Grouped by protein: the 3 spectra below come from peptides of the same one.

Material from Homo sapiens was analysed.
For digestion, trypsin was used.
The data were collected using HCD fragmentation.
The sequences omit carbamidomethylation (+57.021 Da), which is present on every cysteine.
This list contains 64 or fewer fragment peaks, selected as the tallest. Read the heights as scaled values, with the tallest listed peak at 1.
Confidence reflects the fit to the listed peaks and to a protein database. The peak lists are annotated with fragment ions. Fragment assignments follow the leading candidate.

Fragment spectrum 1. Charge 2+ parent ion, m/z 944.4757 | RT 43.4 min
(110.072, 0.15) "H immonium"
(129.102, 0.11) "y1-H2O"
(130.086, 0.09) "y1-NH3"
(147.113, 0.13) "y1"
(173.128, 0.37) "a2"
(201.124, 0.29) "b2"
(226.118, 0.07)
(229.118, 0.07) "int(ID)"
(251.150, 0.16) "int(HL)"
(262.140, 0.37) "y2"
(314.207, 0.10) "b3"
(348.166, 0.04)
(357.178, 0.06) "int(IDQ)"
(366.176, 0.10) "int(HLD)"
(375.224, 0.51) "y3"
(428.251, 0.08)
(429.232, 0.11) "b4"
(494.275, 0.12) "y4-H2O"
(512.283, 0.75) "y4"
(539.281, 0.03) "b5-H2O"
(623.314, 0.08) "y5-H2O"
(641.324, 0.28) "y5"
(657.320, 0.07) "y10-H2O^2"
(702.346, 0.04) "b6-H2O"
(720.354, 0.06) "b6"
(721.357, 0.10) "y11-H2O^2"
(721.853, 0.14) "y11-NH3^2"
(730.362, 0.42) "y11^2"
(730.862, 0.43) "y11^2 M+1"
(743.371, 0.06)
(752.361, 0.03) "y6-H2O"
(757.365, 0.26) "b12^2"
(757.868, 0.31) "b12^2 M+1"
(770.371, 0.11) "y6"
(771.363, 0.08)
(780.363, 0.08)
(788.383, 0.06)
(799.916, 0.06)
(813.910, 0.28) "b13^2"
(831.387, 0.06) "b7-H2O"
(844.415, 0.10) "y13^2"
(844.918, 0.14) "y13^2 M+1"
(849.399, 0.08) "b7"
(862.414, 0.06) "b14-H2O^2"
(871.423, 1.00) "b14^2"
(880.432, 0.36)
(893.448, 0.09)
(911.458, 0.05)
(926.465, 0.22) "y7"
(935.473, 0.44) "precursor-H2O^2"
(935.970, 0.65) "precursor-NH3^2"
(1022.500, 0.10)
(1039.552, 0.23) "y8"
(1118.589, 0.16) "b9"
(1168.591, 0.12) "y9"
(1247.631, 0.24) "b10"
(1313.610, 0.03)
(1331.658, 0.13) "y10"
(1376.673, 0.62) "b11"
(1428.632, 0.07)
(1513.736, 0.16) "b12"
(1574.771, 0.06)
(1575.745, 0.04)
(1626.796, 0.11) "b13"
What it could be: {"SIIDQYELREEHLDK": "99%"}

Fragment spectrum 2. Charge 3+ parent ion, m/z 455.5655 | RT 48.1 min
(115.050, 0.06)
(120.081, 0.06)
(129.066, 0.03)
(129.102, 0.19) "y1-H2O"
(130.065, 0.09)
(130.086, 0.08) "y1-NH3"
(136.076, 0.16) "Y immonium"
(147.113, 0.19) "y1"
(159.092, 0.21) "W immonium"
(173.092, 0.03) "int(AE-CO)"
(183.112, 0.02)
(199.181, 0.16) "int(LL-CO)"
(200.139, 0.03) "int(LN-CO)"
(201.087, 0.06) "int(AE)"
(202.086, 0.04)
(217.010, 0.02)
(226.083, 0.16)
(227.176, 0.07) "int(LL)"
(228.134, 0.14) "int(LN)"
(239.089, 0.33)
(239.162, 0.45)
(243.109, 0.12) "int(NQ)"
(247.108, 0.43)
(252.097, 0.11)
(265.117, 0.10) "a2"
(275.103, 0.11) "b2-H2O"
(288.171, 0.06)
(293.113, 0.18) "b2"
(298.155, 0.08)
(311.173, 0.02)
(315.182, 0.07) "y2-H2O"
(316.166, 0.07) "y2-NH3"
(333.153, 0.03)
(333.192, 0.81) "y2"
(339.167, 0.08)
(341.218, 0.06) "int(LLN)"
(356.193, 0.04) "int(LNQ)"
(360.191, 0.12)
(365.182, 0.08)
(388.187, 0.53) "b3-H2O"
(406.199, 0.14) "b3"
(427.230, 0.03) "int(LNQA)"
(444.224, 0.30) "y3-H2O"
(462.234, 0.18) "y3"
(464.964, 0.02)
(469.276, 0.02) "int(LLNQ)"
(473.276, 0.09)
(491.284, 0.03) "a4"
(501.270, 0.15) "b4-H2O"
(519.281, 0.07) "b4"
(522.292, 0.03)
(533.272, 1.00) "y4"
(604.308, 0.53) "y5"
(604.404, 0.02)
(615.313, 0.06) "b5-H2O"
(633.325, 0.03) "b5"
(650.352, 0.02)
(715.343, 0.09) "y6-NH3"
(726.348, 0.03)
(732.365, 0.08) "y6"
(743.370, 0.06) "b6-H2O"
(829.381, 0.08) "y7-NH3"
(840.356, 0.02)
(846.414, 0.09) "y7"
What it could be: {"EYLLNQAAEWK": "99%"}

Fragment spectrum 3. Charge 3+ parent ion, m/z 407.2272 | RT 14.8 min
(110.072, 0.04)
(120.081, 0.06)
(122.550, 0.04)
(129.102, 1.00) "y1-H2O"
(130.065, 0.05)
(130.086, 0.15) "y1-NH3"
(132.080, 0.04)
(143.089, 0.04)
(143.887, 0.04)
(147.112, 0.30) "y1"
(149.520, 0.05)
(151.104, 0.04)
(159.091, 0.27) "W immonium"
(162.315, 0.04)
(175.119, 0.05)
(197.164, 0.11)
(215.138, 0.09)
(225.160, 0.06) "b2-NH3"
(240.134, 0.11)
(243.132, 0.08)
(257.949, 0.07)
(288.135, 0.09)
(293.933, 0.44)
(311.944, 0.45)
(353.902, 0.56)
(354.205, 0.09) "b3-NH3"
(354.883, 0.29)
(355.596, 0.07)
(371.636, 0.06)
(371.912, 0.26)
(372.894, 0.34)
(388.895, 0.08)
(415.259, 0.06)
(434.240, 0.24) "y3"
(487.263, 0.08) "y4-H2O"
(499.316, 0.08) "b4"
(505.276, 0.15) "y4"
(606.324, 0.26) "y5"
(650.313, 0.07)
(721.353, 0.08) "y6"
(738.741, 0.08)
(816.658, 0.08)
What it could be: {"KLEKDTATWK": "99%"}

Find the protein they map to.
Beta-taxilin (TXLNB, Q8N3L3).

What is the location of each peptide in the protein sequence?
SIIDQYELREEHLDK (284-298), EYLLNQAAEWK (333-343), KLEKDTATWK (397-406).

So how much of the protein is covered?
The sequence coverage is 36 of 684 residues, equal to 5%.